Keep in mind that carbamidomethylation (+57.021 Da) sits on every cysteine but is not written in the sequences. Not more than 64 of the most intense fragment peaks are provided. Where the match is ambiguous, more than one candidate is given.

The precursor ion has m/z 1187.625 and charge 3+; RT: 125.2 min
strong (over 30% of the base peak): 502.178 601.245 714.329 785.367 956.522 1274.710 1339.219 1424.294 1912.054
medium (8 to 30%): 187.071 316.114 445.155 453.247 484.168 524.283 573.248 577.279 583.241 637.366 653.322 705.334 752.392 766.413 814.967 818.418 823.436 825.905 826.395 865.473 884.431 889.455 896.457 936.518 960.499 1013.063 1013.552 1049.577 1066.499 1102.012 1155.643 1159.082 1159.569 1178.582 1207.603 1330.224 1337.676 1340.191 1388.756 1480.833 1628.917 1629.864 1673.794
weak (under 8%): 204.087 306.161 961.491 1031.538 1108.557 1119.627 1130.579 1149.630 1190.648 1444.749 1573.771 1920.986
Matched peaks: 601.245 b6 | 502.178 b5 | 1912.054 y17 | 956.522 y17²⁺ | 714.329 b7 | 1274.710 y25²⁺ | 785.367 b8 | 1339.219 y26²⁺ | 1424.294 y28²⁺ | 1480.833 y29²⁺ | 1388.756 y27²⁺ | 316.114 b3 | 884.431 b9 | 1628.917 y14 | 445.155 b4 | 1013.063 y18²⁺ | 573.248 a6 | 187.071 b2 | 484.168 b5-H2O | 814.967 y14²⁺ | 583.241 b6-H2O | 453.247 internal PAAAAA | 1330.224 y26-H2O²⁺ | 1190.648 y23²⁺ | 1119.627 y21²⁺
Peptide candidates:
#1 [Acetyl]-SGEEGVIAVEPAAAAAAIPGEPMDIMTALQLVLRK (90%)
Modifications: acetylation on the N-terminus | Monoisotopic mass: 3559.8630 Da | Backbone bonds with an ion: 14 of 34 | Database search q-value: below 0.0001 | Residues the ladder does not order: S1-G2, P11-A12, P19-E21, P22-K35

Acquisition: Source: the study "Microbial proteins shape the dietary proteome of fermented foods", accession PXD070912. The protease here was trypsin. Fragmentation by HCD; spectra measured on Orbitrap Exploris 480.